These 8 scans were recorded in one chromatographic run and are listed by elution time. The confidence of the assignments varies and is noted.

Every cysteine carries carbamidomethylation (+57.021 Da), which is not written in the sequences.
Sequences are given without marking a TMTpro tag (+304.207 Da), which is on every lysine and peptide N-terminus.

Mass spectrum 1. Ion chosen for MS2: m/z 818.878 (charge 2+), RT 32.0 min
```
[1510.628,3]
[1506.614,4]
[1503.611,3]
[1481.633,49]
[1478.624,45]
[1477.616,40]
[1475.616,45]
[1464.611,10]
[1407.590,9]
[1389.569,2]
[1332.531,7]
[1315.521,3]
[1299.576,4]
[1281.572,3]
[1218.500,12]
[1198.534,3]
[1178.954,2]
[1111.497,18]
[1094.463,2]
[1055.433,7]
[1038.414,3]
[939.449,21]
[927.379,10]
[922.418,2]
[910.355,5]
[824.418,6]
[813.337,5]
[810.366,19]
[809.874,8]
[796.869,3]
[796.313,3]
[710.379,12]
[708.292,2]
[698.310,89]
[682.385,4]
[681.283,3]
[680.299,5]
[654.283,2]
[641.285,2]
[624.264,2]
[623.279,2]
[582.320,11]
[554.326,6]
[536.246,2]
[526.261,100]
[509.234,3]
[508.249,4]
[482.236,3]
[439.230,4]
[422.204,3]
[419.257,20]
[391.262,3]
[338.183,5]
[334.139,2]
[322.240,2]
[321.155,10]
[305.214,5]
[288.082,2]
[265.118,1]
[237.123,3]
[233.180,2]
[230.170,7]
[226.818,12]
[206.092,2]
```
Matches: {"NYQNDGDSTYR": "99%"}
Fragment annotation: y4 = 526.261; y6 = 698.310; b5 = 939.449; b1 = 419.257; prec-NH3(2+) = 810.366; b7 = 1111.497; b3 = 710.379; y10 = 1218.500; b2 = 582.320; y8 = 927.379; y2-NH3 = 321.155; prec-H2O(2+) = 809.874; y9 = 1055.433; a2 = 554.326; b4 = 824.418; y7 = 813.337; y2 = 338.183; intact tag = 305.214; y8-NH3 = 910.355; y6-H2O = 680.299; y3 = 439.230; y4-H2O = 508.249; b9 = 1299.576; a3 = 682.385; y6-NH3 = 681.283; a1 = 391.262; b8 = 1198.534; y4-NH3 = 509.234; y7-NH3 = 796.313; y9-NH3 = 1038.414; b9-H2O = 1281.572; internal-TY-CO = 237.123; y3-NH3 = 422.204; b5-NH3 = 922.418; y5-H2O = 623.279; y5 = 641.285; b7-NH3 = 1094.463; y5-NH3 = 624.264; internal-DGD = 288.082; internal-TY = 265.118

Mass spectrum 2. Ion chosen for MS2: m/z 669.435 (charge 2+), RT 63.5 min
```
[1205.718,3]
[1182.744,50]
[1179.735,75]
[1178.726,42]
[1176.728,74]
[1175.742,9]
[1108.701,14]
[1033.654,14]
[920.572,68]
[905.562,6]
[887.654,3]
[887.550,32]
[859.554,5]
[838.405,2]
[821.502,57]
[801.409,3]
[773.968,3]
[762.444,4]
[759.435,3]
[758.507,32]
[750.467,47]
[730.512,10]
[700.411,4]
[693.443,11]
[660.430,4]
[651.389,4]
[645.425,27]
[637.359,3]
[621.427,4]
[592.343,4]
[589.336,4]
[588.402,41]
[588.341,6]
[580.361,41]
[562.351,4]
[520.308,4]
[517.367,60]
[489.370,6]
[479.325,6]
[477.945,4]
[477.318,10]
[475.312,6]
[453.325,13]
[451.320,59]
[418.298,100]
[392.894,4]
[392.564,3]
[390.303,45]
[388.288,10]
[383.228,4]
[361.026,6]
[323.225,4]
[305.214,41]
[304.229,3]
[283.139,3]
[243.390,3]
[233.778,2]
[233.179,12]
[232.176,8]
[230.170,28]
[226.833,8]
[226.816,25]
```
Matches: {"IVAGIEK": "55%", "LVAGLEK": "30%", "IVAGLEK": "15%"}
I/L variants: identical fragment masses.
Fragment annotation (first sequence): b1 = 418.298; y6 = 920.572; b2 = 517.367; y1 = 451.320; y5 = 821.502; y4 = 750.467; a1 = 390.303; intact tag = 305.214; y2 = 580.361; b3 = 588.402; b5 = 758.507; b6 = 887.550; b4 = 645.425; y3 = 693.443; a5 = 730.512; a2 = 489.370; a6 = 859.554; y2-H2O = 562.351; prec-H2O(2+) = 660.430

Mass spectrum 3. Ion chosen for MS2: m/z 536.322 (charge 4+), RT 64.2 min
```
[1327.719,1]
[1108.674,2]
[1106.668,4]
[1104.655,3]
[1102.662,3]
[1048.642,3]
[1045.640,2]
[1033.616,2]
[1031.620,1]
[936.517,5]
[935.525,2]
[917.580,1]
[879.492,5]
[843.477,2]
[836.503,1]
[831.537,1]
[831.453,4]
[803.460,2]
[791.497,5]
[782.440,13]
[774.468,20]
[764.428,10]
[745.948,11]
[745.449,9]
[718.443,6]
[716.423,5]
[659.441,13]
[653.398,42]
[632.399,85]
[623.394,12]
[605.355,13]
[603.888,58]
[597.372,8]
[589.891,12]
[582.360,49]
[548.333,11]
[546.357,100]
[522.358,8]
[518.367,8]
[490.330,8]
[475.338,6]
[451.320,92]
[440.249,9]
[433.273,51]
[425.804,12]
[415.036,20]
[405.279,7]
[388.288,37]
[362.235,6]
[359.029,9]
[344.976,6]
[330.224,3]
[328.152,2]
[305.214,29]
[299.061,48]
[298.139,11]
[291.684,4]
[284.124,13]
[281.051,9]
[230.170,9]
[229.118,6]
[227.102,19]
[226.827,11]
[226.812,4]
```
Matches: {"GALLDKGPEAMK": "99%"}
Fragment annotation: b3 = 546.357; y1 = 451.320; b7(2+) = 632.399; b6(2+) = 603.888; b2 = 433.273; y2 = 582.360; y3 = 653.398; intact tag = 305.214; b5 = 774.468; internal-PE = 227.102; b4 = 659.441; internal-DKG = 605.355; internal-GPE = 284.124; y4 = 782.440; b7-H2O(2+) = 623.394; internal-PEA = 298.139; b9(2+) isotope = 745.948; internal-DK = 548.333; y4-H2O = 764.428; y5(2+) = 440.249; b9(2+) = 745.449; a3 = 518.367; internal-KG = 490.330; a2 = 405.279; b1 = 362.235; internal-LD = 229.118; internal-LDKG = 718.443; y5 = 879.492; y6 = 936.517; internal-KGPE = 716.423; y2(2+) = 291.684

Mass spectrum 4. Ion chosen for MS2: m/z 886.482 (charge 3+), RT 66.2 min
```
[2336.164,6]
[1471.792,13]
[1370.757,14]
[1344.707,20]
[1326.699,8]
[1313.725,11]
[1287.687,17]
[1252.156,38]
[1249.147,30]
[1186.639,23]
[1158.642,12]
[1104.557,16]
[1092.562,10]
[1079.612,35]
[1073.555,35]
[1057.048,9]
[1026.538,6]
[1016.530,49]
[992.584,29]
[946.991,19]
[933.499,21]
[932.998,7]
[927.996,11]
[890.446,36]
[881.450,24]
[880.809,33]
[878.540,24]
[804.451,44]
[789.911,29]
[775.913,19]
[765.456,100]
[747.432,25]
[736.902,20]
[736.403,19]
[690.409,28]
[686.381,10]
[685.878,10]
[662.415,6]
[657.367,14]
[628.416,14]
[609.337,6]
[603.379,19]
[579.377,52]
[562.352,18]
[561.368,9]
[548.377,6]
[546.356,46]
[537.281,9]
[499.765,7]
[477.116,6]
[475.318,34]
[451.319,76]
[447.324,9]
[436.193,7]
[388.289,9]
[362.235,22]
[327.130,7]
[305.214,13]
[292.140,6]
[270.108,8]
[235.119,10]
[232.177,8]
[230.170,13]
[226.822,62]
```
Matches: {"GLAGSGGPDGITGPHSNIWQK": "99%"}
Fragment annotation: y3 = 765.456; y1 = 451.319; y2 = 579.377; b9 = 1016.530; b3 = 546.356; b7 = 804.451; b17(2+) = 890.446; y6 = 1079.612; b10 = 1073.555; b2 = 475.318; prec-NH3(3+) = 880.809; y5 = 992.584; b15(2+) = 789.911; b5 = 690.409; b6 = 747.432; y4 = 878.540; b17-H2O(2+) = 881.450; b11 = 1186.639; b1 = 362.235; b13 = 1344.707; y10(2+) isotope = 736.902; b4 = 603.379; y10(2+) = 736.403; b18(2+) = 946.991; y2-NH3 = 562.352; b12 = 1287.687; y9 = 1370.757; y8(2+) = 657.367; intact tag = 305.214; y10 = 1471.792; a11 = 1158.642; y8 = 1313.725; y9(2+) isotope = 686.381; y9(2+) = 685.878; internal-PH = 235.119; a2 = 447.324; y2-H2O = 561.368; internal-GPD = 270.108; b13-H2O = 1326.699; internal-GGPD = 327.130; internal-PHSN = 436.193; internal-GPH = 292.140; a5 = 662.415

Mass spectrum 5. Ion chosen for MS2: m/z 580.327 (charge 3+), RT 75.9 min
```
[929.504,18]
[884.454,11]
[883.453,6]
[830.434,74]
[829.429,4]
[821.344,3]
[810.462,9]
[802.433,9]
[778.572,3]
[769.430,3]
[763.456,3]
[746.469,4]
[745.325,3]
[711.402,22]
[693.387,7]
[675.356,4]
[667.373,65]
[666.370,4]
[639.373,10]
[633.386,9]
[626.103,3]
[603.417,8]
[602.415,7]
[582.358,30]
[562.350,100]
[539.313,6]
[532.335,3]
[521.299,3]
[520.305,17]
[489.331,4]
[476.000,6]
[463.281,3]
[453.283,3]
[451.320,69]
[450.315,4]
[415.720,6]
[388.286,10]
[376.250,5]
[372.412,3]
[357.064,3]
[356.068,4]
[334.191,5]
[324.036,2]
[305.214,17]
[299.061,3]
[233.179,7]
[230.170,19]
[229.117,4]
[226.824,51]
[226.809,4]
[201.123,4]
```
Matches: {"ASGFYVVEMK": "99%"}
Fragment annotation: b5 = 830.434; y1 = 451.320; b4 = 667.373; y2 = 582.358; y3 = 711.402; b6 = 929.504; b3 = 520.305; intact tag = 305.214; a4 = 639.373; y4 = 810.462; y3-H2O = 693.387; b1 = 376.250; internal-VE-CO = 201.123; internal-VE = 229.117; b2 = 463.281

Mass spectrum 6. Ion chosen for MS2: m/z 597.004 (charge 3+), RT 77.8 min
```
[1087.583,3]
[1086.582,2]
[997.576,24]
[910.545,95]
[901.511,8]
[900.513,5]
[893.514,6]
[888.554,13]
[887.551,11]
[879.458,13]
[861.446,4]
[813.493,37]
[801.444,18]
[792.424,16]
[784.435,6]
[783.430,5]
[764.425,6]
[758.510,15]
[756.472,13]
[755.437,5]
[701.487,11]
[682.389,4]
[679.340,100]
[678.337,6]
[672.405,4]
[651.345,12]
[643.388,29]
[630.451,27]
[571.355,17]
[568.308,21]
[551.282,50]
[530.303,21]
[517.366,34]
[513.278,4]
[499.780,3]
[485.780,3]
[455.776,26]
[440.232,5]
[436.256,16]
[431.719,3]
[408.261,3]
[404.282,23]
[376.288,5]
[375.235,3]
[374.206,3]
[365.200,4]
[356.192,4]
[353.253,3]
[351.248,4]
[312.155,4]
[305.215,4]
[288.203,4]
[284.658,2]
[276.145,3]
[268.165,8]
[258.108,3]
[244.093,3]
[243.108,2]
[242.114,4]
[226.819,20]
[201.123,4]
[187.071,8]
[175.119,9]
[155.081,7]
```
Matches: {"MDQISPGLLNQIR": "99%"}
Fragment annotation: b3 = 679.340; y8 = 910.545; b2 = 551.282; y7 = 813.493; y5 = 643.388; y8(2+) = 455.776; y9 = 997.576; y4 = 530.303; b1 = 436.256; b4 = 792.424; b5 = 879.458; y6 = 756.472; a3 = 651.345; y1 = 175.119; internal-PGL = 268.165; internal-PG = 155.081; y8-NH3 = 893.514; a4 = 764.425; b5-H2O = 861.446; internal-LNQ = 356.192; y2 = 288.203; intact tag = 305.215; internal-IS = 201.123; internal-SPG = 242.114; y4-NH3 = 513.278; a1 = 408.261; internal-DQ = 244.093; internal-NQ = 243.108

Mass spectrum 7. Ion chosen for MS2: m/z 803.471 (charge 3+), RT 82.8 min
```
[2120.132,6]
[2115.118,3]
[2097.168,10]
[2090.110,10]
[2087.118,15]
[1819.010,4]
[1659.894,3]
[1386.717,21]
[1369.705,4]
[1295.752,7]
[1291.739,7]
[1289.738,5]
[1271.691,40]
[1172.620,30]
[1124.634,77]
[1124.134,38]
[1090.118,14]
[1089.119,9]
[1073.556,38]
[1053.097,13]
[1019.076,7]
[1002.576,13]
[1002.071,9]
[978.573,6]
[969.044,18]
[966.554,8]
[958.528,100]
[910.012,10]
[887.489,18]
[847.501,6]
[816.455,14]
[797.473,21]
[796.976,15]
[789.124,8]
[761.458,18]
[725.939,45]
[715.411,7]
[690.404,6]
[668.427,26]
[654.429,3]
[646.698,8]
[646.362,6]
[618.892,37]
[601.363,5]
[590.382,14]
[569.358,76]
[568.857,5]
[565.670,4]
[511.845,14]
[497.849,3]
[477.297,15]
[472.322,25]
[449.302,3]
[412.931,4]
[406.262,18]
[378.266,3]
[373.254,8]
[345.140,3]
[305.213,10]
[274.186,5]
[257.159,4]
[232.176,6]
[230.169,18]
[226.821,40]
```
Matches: {"TALKDVVDAATNEVVVR": "99%"}
Fragment annotation: y9 = 958.528; b5(2+) = 569.358; b8(2+) = 725.939; y12 = 1271.691; y10 = 1073.556; b6(2+) = 618.892; y11 = 1172.620; b7(2+) = 668.427; y4 = 472.322; b10(2+) isotope = 797.473; y13 = 1386.717; b13(2+) = 969.044; b1 = 406.262; b9(2+) = 761.458; y8 = 887.489; b2 = 477.297; b10(2+) = 796.976; y7 = 816.455; b4(2+) = 511.845; b3 = 590.382; y16(2+) isotope = 1002.576; intact tag = 305.213; y14(2+) = 910.012; y16(2+) = 1002.071; y15(2+) = 966.554; y3 = 373.254; y6 = 715.411; b11(2+) = 847.501; y2 = 274.186; y5 = 601.363; y2-NH3 = 257.159; y14 = 1819.010; a2 = 449.302; a1 = 378.266; internal-TNE = 345.140

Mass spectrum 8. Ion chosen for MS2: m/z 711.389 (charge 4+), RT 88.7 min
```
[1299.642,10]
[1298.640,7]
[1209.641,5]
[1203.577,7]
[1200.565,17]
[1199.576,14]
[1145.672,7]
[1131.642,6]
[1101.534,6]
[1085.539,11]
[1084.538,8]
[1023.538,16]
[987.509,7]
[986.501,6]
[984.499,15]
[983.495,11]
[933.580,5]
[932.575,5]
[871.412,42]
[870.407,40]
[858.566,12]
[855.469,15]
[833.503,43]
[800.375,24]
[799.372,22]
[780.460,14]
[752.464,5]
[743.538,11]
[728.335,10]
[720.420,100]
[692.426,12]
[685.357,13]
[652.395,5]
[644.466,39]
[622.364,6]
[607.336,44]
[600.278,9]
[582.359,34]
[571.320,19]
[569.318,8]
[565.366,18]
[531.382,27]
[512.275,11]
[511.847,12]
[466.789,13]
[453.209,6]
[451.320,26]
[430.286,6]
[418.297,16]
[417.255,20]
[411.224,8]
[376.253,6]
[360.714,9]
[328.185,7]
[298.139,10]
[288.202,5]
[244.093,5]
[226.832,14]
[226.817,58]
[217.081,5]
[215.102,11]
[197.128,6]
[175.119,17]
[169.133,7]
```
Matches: {"IFSQQDLMAVPVVDENGIMK": "90%"}
Fragment annotation: y2 = 582.359; y1 = 451.320; b2 = 565.366; b6 = 1023.538; b1 = 418.297; b4 = 780.460; b3 = 652.395; y4 = 752.464; y8 = 1209.641
Likely interfering peptide: ASSGLIVDTLAAQFYDR (3+), giving y1 = 175.119; y3 = 453.209; y4 = 600.278; b4 = 607.336; b5 = 720.420; y5 = 728.335; y6 = 799.372; b6 = 833.503; y7 = 870.407; b7 = 932.575; y8 = 983.495; y9 = 1084.538; y11 = 1298.640

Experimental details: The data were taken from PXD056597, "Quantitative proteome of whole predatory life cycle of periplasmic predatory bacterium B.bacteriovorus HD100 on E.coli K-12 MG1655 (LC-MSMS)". In terms of species, the sample is from Bdellovibrio bacteriovorus HD100. Recorded for this sample: strain: HD100 and K-12 MG1655; material: cell pellet; genotype: wild type; medium: Ca/HEPES buffer. The protease used was trypsin. Mass spectrometer used: Orbitrap Fusion Lumos.